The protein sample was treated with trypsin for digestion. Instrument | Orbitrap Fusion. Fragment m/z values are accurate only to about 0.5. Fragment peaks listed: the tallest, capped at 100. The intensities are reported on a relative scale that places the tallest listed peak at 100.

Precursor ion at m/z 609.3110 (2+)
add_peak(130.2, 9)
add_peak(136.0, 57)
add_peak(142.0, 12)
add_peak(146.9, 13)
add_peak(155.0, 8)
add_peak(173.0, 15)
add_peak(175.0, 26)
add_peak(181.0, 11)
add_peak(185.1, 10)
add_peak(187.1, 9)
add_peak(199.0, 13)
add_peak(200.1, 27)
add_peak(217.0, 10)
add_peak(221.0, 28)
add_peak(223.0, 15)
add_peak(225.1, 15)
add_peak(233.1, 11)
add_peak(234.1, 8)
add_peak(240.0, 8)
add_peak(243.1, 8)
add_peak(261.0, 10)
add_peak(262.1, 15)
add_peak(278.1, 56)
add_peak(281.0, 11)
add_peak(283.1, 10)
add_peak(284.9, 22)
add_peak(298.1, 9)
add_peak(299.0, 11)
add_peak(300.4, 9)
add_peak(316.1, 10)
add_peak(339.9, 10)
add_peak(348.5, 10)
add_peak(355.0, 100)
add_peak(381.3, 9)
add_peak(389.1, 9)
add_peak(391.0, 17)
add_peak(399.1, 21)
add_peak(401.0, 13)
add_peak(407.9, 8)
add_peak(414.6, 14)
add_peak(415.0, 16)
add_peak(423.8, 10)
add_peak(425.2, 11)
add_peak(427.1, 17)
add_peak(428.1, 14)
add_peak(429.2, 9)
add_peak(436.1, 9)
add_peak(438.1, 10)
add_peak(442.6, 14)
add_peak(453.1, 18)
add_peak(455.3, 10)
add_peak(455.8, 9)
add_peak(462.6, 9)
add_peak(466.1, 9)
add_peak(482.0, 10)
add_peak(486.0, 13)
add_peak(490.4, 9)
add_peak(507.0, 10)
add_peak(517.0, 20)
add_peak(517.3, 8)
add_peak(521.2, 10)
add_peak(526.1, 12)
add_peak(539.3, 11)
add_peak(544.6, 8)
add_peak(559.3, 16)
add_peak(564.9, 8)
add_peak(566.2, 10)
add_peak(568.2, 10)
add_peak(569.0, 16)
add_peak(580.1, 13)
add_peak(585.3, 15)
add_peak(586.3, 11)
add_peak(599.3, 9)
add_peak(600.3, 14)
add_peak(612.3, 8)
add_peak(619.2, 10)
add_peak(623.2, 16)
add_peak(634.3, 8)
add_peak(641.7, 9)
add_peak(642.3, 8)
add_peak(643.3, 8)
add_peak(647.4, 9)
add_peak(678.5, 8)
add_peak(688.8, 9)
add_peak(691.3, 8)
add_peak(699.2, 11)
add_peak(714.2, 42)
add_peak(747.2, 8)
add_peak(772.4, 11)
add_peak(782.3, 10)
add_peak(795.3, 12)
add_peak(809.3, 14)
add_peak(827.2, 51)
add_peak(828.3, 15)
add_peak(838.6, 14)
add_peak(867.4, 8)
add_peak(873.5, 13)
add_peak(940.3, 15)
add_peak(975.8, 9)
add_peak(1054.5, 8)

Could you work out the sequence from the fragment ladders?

Since the precursor at m/z 609.3110 has charge 2+, its neutral mass is 1216.607 Da.

From a start of water plus a proton (19.018), the y ions read from the C-terminal end:
y1 146.9: +127.9 = K/Q
y2 262.1: +115.2 = D
y3 399.1: +137.0 = H
y5 599.3: +200.2 = a mass that would fit A + E, or L/I + S, or T + V
y6 714.2: +114.9 = D
y7 827.2: +113.0 = L/I
y8 940.3: +113.1 = L/I
y9 1054.5: +114.2 = N
Whole peptide (MH+) minus the last y ion: 163.1 = Y

b series, N-terminal residue first, counted from a proton (1.007):
b2 278.1: +277.1 = a mass that would fit N + Y
b3 391.0: +112.9 = L/I
b5 619.2: +228.2 = a mass that would fit D + L/I, or E + V, or M + P, or N + N

Reading, N- to C-terminus: YNLLD[200.2]HD(K/Q) (unresolved stretches are given as masses). L stands for leucine or isoleucine, which have the same mass.

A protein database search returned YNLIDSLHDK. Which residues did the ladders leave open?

200.2 Da is SL, whose residues add up to 200.116.
Peptide mass: 1216.609 Da (calculated).

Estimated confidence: 99%
Annotation:
m/z 278.1: b2
m/z 827.2: y7
m/z 714.2: y6
m/z 399.1: y3
m/z 391.0: b3
m/z 940.3: y8
m/z 262.1: y2
m/z 828.3: y7 isotope
m/z 600.3: p-H2O²⁺
m/z 146.9: y1
m/z 619.2: b5
m/z 261.0: b2-NH3
m/z 599.3: y5
m/z 1054.5: y9